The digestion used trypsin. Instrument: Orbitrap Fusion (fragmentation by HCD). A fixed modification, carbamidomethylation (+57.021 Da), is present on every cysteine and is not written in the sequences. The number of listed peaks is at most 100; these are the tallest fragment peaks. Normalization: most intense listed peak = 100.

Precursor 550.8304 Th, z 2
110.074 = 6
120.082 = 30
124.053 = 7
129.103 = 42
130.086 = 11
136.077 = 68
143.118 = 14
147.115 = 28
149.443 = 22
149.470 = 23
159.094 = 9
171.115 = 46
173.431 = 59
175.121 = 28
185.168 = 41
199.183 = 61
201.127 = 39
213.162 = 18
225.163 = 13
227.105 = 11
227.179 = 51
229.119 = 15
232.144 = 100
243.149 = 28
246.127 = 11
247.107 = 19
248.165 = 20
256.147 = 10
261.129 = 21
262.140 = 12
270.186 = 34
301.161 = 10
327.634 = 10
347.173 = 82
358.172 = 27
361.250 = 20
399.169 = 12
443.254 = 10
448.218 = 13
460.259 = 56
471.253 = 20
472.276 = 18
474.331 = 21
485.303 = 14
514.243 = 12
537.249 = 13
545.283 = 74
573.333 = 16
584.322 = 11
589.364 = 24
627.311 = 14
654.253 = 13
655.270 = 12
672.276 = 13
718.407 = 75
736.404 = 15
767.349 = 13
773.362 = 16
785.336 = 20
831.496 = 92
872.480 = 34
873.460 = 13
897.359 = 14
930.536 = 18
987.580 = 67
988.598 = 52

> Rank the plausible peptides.
1) IGVIEN[Deamidated]LLTK - 99%

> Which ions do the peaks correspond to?
129.103: y1-H2O, 130.086: y1-NH3, 143.118: a2, 147.115: y1, 171.115: b2, 248.165: y2, 270.186: b3, 361.250: y3, 443.254: int N[Deamidated]LLT, 471.253: int IEN[Deamidated]L, 474.331: y4, 589.364: y5, 718.407: y6, 831.496: y7, 987.580: y9